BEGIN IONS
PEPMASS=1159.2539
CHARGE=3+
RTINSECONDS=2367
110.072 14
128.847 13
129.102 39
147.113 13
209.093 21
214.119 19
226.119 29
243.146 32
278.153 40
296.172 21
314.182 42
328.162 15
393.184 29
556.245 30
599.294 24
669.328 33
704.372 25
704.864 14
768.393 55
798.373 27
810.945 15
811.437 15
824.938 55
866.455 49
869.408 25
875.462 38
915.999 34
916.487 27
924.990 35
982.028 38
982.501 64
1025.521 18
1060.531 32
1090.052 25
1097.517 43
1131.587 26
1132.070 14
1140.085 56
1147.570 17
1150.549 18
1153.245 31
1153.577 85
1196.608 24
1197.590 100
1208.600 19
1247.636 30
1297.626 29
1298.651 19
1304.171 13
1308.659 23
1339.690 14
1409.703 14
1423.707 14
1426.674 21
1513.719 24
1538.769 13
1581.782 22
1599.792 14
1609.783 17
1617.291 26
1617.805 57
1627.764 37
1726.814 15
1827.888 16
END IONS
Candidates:
1) NKASQETTSLHPLGALTVNSETVDLAELYDMK	0.99
Elemental formula: C149H243N39O54S | Explained intensity: 90% | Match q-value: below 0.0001 | Source protein: Amidohydrolase (Celly_2741, F0RAY1) | Position in protein: 113-144 | Order taken from the database: N1-K2, S4-E6, S9-L10, P12-L13, G14-A15
Fragment annotation: [(1197.590, "b11"), (1153.577, "precursor-17^3"), (982.501, "y8"), (1617.805, "y30^2 isotope"), (1140.085, "y21^2"), (824.938, "b16^2"), (768.393, "b15^2"), (866.455, "b17-18^2"), (1097.517, "y9"), (314.182, "b3"), (278.153, "y2"), (129.102, "y1-18"), (875.462, "b17^2"), (982.028, "b19^2"), (1627.764, "y14"), (924.990, "b18^2"), (915.999, "b18-18^2"), (669.328, "y5"), (1060.531, "b10"), (243.146, "b2"), (1153.245, "precursor-18^3"), (1247.636, "b24^2"), (556.245, "y4"), (393.184, "y3"), (1297.626, "y11"), (226.119, "b2-17"), (798.373, "y6"), (916.487, "b18-17^2"), (1617.291, "y30^2"), (1131.587, "b22-18^2"), (704.372, "b13^2"), (1090.052, "b21^2"), (869.408, "y7"), (1196.608, "y10"), (1513.719, "y13"), (599.294, "b11^2"), (1308.659, "y24^2"), (1581.782, "y29^2"), (1426.674, "y12"), (296.172, "b3-18"), (1208.600, "y22^2"), (214.119, "internal-VN"), (1025.521, "b20^2"), (1827.888, "y16"), (1726.814, "y15"), (1339.690, "b26^2"), (1599.792, "b30^2"), (1409.703, "y26^2"), (1132.070, "b22-17^2"), (110.072, "immonium H"), (1304.171, "b25^2"), (147.113, "y1")]

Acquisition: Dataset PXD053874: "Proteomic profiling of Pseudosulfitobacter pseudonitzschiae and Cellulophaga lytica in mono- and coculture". The study's record names Cellulophaga lytica and Pseudosulfitobacter pseudonitzschiae. The proteins had been digested by trypsin. Mass spectrometer: Orbitrap Exploris 480. Fragmentation method: HCD.